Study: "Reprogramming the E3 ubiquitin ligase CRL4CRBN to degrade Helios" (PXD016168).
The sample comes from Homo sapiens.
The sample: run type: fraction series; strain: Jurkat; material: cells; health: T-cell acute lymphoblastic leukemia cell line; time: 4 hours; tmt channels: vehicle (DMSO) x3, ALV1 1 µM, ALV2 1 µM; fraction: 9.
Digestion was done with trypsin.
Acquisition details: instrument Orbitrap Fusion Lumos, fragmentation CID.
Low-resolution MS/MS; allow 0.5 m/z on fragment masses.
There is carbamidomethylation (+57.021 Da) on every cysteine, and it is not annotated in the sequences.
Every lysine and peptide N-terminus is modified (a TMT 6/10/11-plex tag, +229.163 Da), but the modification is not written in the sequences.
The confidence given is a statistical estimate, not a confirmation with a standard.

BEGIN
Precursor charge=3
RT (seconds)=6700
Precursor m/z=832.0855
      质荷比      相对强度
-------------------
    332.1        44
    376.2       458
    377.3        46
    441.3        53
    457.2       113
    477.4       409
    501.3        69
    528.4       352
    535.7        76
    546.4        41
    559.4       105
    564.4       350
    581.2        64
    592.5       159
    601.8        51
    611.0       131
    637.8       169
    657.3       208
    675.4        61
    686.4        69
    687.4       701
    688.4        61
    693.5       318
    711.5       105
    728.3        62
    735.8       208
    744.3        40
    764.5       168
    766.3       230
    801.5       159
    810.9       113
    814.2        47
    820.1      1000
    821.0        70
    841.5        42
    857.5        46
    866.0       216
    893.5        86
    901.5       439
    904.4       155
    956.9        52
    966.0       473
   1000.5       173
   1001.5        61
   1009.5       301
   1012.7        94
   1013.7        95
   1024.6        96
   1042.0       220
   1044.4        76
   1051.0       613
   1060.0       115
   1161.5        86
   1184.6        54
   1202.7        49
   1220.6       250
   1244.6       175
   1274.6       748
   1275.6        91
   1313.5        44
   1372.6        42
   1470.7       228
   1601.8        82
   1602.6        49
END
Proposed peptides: {"VTEQPGCCLPVMEAESTK": "99%"}
PTMs: only the fixed ones
Molecular formula: C99[13C]8H178N24[15N]2O35S3
Monoisotopic mass: 2493.2319 Da
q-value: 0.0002
From protein: AP-4 complex subunit epsilon-1 (AP4E1, Q9UPM8)
Species: Homo sapiens
Order not shown by the fragments: V1-E3, P5-G6
Interpreted peaks:
376.2	y1
377.3	y1 isotope
477.4	y2
501.3	b7^2
546.4	y3-H2O
559.4	b3
564.4	y3
581.2	b8^2
601.8	y9-H2O^2
611.0	y9^2
637.8	b9^2
675.4	y4-H2O
686.4	b10^2
687.4	b4
688.4	b4 isotope
693.5	y4
735.8	b11^2
764.5	y5
801.5	b12^2
841.5	b6
866.0	b13^2
893.5	y6
901.5	b14^2
904.4	y14^2
956.9	b15-H2O^2
966.0	b15^2
1000.5	b16-H2O^2
1009.5	b16^2
1024.6	y7
1051.0	b17-H2O^2
1060.0	b17^2
1161.5	b8
1202.7	y9-H2O
1220.6	y9
1274.6	b9
1275.6	b9 isotope
1470.7	b11
1601.8	b12
1602.6	b12 isotope